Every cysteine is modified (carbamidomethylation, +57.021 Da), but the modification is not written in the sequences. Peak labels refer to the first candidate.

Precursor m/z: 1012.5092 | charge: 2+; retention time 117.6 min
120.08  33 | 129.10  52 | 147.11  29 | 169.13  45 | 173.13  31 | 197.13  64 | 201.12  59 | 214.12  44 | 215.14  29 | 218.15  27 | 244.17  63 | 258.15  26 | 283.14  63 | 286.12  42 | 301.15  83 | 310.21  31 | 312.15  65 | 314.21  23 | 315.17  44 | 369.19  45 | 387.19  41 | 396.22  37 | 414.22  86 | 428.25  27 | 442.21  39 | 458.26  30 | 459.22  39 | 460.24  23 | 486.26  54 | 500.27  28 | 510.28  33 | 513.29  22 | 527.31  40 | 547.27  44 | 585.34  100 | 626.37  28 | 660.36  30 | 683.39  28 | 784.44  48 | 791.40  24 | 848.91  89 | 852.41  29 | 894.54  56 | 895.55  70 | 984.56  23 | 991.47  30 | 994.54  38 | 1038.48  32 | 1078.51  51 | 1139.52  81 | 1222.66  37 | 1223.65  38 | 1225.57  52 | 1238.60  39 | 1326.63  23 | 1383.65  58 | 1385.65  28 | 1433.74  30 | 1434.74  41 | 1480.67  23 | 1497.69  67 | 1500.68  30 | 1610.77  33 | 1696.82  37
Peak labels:
* 147.11 = y1 +K
* 244.17 = y2 +P
* 460.24 = y4 +SE
* 547.27 = y5 +S
* 660.36 = y6 +L
* 791.40 = y7 +M
* 991.47 = y9 +AE
* 1078.51 = y10 +S
* 1225.57 = y11 +F
* 1326.63 = y12 +T
* 1383.65 = y13 +G
* 1497.69 = y14 +N
* 1610.77 = y15 +L
* 214.12 = b2 +VN
* 301.15 = b3 +S
* 129.10 = y1-H2O
* 1480.67 = y14-NH3
* 283.14 = b3-H2O
* 396.22 = b4-H2O
* 314.21 = int(SLL)
* 315.17 = int(NSL)
* 428.25 = int(NSLL)
* 120.08 = immonium F
Ranking:
1. VNSLLNGTFSAEMLSSEPK, highly likely
Mods: none; Molecular formula: C87H142N22O31S; Calculated monoisotopic mass: 2022.9932 Da; Precursor error: +5.3 ppm; Cleavages seen: 15 of 18; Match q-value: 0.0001; Species: Mus musculus; Measured neutral mass: 2023.004 Da; Order taken from the database: V1-N2, A11-E12, S16-E17

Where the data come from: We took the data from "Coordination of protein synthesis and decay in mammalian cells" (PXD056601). Origin (species): Mus musculus. Enzymatic digestion was performed using trypsin. Instrument used: Orbitrap Exploris 480. Fragmentation used: HCD.